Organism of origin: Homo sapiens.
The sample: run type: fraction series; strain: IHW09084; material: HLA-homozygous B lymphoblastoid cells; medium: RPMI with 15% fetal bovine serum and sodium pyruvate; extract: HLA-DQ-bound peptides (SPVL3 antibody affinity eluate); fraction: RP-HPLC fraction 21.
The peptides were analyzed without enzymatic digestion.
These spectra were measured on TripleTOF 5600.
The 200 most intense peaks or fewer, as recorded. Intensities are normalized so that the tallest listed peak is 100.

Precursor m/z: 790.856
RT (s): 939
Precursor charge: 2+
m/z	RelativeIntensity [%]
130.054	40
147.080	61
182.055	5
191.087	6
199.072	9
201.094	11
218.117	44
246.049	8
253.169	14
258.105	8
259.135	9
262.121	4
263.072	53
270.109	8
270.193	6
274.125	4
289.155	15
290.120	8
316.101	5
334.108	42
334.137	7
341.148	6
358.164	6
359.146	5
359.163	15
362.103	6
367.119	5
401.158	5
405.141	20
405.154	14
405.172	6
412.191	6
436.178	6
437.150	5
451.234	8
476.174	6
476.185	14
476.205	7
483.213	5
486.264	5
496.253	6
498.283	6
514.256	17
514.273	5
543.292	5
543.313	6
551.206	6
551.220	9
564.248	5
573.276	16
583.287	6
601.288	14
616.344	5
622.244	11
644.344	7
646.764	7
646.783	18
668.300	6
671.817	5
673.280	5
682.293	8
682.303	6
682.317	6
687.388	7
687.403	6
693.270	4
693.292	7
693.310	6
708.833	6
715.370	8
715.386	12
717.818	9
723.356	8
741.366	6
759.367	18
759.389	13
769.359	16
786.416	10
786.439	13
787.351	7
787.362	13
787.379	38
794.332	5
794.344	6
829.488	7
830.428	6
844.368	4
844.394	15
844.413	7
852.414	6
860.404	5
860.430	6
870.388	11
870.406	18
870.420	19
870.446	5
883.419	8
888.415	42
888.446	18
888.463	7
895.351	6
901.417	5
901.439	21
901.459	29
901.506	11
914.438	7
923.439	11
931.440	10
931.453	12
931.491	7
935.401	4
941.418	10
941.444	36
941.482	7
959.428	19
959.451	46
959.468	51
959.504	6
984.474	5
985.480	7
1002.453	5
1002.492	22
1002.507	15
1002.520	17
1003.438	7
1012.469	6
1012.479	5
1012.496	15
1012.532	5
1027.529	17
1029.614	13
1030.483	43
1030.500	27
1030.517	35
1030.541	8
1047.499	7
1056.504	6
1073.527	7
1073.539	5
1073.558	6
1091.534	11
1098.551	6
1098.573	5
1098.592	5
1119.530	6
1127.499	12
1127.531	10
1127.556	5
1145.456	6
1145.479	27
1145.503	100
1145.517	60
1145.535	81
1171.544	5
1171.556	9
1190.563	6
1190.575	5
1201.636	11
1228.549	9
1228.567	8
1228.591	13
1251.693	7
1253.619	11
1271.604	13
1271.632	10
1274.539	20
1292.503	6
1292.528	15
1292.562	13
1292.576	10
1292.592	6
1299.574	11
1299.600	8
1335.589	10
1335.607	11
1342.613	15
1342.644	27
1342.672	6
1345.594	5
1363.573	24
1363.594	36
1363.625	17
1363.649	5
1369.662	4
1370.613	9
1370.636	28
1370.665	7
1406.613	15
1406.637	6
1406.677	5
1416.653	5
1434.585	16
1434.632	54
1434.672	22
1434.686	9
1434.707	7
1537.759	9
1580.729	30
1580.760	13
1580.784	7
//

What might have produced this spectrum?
{"EDLRSWTAADM(ox)AAQ": "99%"}

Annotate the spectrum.
1145.517 b10, 1434.632 b13, 959.451 b8, 218.117 y2, 334.108 int. ADM(ox), 888.415 b7, 787.379 b6, 1363.594 b12, 941.444 b8-18, 1370.636 b13-64, 1030.500 b9, 405.141 int. AADM(ox), 1274.539 b11-18, 646.783 b11(2+), 870.406 b7-18, 514.256 b4, 573.276 b10(2+), 769.359 b6-18, 289.155 y3, 1012.496 b9-18, 1002.507 a9, 601.288 b5, 1292.562 b11, 1127.499 b10-18, 622.244 y6, 1335.607 a12, 717.818 b13(2+), 551.220 y5, 1299.600 b12-64, 1228.567 b11-64, 693.292 y7, 358.164 b3, 860.430 a7, 1406.637 a13, 496.253 b4-18, 682.303 b12(2+), 436.178 y4, 583.287 b5-18, 794.332 y8, 486.264 a4, 1345.594 b12-18

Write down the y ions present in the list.
y2, y3, y4, y5, y6, y7 and y8.